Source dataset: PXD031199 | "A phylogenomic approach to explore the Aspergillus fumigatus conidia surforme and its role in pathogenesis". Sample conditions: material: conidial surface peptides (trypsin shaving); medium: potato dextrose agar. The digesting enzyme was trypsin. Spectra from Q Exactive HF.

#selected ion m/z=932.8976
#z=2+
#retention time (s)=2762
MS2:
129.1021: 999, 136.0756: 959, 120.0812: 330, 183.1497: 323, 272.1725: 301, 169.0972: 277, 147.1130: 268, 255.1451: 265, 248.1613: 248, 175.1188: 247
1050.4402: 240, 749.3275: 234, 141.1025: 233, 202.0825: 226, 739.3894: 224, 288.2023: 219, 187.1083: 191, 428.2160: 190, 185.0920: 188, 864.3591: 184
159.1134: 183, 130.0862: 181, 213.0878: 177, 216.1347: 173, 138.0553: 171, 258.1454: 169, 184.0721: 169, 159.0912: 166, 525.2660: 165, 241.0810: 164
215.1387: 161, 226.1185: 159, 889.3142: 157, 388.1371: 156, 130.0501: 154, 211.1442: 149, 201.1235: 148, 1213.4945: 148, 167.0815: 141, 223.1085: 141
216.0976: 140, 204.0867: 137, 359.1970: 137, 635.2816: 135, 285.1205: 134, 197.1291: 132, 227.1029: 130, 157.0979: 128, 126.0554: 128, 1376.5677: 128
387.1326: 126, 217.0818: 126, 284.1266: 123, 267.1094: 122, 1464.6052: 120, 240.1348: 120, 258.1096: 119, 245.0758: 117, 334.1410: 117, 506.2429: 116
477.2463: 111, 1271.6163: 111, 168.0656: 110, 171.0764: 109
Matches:
1. GGSVTSYYWDNEEETK (near certain, 99%)
Elemental formula: C81H113N19O32 | Theoretical neutral mass: 1863.7799 Da | Matched intensity: 37% | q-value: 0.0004 | Precursor neutral mass: 1863.781 Da | Order not fixed by the main ion series: G1-S3, V4-S6
Labelled peaks:
y1-H2O 129.1021
imm. Y 136.0756
y1 147.1130
y2 248.1613
y8 1050.4402
y6 749.3275
b3 202.0825
y7 864.3591
y1-NH3 130.0862
b3-H2O 184.0721
imm. W 159.0912
internal-EEE 388.1371
y9 1213.4945
y3-H2O 359.1970
y5 635.2816
y10 1376.5677
y4 506.2429